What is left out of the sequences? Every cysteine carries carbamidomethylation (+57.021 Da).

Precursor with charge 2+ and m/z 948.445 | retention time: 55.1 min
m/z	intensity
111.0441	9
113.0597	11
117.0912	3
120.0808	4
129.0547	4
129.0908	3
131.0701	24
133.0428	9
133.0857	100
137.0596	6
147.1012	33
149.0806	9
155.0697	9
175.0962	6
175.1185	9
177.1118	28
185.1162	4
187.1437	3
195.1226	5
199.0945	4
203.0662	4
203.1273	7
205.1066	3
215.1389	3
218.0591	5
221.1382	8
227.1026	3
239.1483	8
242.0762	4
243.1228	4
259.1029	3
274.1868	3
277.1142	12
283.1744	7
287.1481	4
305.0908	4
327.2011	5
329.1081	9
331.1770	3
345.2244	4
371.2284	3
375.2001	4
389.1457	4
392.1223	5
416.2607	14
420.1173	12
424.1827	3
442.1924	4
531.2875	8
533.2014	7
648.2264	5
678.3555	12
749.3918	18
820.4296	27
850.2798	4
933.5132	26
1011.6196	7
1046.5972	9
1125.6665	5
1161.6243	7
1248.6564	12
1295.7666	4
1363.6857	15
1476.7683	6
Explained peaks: 820.43 (y_8); 933.51 (y_9); 749.39 (y_7); 1363.69 (y_13); 416.26 (y_4); 1248.66 (y_12); 678.36 (y_6); 420.12 (b_4); 1046.60 (y_10); 133.04 (C(cam) immonium); 175.12 (y_1); 531.29 (y_5); 1161.62 (y_11); 533.20 (b_5); 1476.77 (y_14); 392.12 (a_4); 648.23 (b_6); 120.08 (F immonium); 389.15 (internal-CLD); 242.08 (b_3-H2O); 203.07 (b_2); 345.22 (y_3); 850.28 (b_8); 305.09 (internal-SGC); 274.19 (y_2)
Call: DSGCLDSDILAAFDAAVR
Reliability: 99%
Molecular formula: C79H126N22O30S
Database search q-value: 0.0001
Protein: Subtilisin-like protease SBT1.6 (SBT1.6, O49607)
Position in protein: 249-266
Taxon: Arabidopsis thaliana

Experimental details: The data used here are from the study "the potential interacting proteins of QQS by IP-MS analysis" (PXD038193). Taxon: Arabidopsis thaliana. Experimental condition: material: anthers; time: flower stage 12-15; genotype: wild type; extract: anti-FLAG immunoprecipitation. Peptides were produced with trypsin as the protease. Acquisition: HCD on LTQ.